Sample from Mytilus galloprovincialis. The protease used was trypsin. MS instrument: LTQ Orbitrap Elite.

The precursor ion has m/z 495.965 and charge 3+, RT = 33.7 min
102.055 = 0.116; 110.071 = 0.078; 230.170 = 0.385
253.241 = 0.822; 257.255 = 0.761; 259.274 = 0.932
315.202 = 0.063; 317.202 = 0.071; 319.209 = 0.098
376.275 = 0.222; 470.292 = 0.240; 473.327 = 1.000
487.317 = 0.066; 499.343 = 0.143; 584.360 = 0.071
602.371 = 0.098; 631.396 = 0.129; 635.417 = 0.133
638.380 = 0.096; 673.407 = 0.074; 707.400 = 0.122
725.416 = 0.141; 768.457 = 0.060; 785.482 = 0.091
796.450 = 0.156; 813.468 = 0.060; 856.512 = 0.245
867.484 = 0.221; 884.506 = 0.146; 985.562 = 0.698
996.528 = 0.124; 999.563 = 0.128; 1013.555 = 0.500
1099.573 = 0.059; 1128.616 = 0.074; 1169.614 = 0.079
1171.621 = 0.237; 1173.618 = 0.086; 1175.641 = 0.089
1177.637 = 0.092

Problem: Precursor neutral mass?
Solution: From (m/z − 1.00728) × 3 we get 1484.873 Da.

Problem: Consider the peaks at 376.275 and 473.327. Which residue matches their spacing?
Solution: gap=97.052; residue=proline (P); residue mass=97.053

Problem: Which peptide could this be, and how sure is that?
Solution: [TMT6plex]-TRPASAAEPK[TMT6plex] - 0.99

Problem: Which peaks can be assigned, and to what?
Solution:
ion	m/z
y1	376.28
y2	473.33
y3	602.37
y4	673.41
y8	999.56
b2	487.32
b6	813.47
b7	884.51
b8	1013.56
y3-H2O	584.36
b2-NH3	470.29
b4-NH3	638.38
b5-NH3	725.42
b6-NH3	796.45
b7-NH3	867.48
b8-NH3	996.53
a6	785.48
a7	856.51
a8	985.56
immonium E	102.06
cleaved tag	230.17

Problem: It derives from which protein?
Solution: Microtubule-associated protein 1 (MGAL_10B001951, A0A8B6FCP0), residues 1373 to 1382.

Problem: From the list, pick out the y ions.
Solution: y1, y2, y3, y4 and y8.

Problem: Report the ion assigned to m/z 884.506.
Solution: Ion b7 is the peak at m/z 884.506: the first 7 residues (TRPASAA), charge 1+.